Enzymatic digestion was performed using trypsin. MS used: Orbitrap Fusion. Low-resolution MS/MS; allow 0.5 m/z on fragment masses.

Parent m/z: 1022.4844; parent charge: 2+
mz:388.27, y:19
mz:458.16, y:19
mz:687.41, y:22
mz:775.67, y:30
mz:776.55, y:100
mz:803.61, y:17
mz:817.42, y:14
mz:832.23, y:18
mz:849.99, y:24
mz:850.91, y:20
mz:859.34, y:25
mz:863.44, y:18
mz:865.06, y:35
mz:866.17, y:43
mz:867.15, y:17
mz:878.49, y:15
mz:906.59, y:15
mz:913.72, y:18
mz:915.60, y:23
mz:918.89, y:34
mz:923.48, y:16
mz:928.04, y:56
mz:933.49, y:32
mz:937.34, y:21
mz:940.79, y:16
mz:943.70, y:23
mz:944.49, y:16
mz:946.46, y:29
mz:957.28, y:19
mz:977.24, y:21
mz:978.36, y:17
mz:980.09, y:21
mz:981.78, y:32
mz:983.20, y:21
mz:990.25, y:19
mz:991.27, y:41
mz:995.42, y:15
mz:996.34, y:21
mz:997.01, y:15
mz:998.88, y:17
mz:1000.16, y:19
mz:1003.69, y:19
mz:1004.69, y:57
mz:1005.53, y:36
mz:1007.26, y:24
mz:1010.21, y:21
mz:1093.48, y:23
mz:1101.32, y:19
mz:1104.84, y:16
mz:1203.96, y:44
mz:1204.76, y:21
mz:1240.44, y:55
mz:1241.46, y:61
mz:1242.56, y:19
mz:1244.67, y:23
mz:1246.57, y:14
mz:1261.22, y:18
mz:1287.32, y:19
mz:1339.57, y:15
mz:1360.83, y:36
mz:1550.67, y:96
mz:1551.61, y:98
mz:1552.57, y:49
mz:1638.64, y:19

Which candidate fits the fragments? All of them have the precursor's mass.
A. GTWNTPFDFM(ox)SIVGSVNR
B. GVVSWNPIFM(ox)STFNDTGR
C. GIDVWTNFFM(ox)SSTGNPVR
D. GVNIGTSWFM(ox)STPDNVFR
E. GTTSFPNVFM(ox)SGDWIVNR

Answer: E
The b and y ions that match come to 5 for A, 3 for B, 3 for C, 1 for D and 11 for E.

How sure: secure
Identified fragments: 388.27 is y3, 687.41 is y5, 775.67 is y13++, 859.34 is y7, 943.70 is y16++, 946.46 is y8, 1093.48 is y9, 1240.44 is y10, 1339.57 is y11, 1550.67 is y13, 1551.61 is y13 13C, 1638.64 is b15-H2O